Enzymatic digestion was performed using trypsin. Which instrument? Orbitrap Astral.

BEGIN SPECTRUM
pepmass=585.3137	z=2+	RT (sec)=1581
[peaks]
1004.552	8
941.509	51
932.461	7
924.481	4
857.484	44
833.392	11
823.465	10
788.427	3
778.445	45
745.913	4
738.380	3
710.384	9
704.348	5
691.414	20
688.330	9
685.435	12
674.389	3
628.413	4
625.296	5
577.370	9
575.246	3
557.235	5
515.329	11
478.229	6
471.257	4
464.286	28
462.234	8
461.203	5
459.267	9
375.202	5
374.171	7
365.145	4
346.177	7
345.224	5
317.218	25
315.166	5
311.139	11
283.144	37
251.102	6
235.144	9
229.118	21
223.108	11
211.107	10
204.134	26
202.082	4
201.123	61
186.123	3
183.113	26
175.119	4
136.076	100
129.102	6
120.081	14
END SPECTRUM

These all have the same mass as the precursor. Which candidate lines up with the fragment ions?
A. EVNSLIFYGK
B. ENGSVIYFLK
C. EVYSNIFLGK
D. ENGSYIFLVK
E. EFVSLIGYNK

C, sequence EVYSNIFLGK. How many b and y ions does each candidate match? 4 for A, 0 for B, 9 for C, 0 for D and 0 for E.

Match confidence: 0.99
Assignments: [(204.134, "y(2)"), (317.218, "y(3)"), (464.286, "y(4)"), (577.370, "y(5)"), (691.414, "y(6)"), (778.445, "y(7)"), (941.509, "y(8)"), (471.257, "y(8)++"), (229.118, "b(2)"), (129.102, "y(1)-H2O"), (186.123, "y(2)-H2O"), (674.389, "y(6)-NH3"), (924.481, "y(8)-NH3"), (211.107, "b(2)-H2O"), (374.171, "b(3)-H2O"), (461.203, "b(4)-H2O"), (575.246, "b(5)-H2O"), (688.330, "b(6)-H2O"), (201.123, "a(2)"), (202.082, "SN internal"), (223.108, "YS-CO internal"), (251.102, "YS internal"), (315.166, "SNI internal"), (365.145, "YSN internal"), (375.202, "NIF internal"), (462.234, "SNIF internal"), (478.229, "YSNI internal"), (120.081, "F immonium"), (136.076, "Y immonium")]
Probably mixed in: IAGKPENIVENMINGR/3 at m/z 585.65, with y(1) 175.119, y(4) 459.267, y(6) 704.348, b(7) 710.384, b(8) 823.465, y(7) 833.392, y(8) 932.461